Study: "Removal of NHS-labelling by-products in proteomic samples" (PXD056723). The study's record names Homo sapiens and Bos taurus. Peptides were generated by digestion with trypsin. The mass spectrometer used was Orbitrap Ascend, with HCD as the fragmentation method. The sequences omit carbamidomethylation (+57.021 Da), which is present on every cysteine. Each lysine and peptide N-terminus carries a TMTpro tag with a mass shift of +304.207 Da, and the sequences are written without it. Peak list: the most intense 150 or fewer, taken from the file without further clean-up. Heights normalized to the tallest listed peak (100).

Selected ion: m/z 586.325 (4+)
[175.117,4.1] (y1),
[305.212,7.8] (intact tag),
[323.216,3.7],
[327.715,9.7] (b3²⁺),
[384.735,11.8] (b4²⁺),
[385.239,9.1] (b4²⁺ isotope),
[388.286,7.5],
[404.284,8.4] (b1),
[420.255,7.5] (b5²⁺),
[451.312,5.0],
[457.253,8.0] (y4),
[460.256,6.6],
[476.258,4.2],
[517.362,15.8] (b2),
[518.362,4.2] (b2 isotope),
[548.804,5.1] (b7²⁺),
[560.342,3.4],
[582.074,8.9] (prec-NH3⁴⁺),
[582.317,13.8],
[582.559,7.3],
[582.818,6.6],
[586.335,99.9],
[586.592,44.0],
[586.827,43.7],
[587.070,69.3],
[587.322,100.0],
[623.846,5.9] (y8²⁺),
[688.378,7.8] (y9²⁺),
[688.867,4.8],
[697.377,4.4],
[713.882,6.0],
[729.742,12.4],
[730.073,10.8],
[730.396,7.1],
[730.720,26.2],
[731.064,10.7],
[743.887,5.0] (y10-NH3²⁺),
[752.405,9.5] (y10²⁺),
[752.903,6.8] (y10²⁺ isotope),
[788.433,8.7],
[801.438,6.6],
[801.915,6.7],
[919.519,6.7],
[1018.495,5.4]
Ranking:
* VLHNAQEVEKEPGQR (very high)
Molecular formula: C89[13C]14H170N26[15N]4O31; Intensity explained: 20%; Bond coverage: 9 of 14; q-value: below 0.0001; Protein match: DNA ligase 3 (LIG3, P49916); Protein positions: 454-468; Species: Homo sapiens; Observed mass: 2341.271 Da; Stretches of unproven order: V8-E11, P12-Q14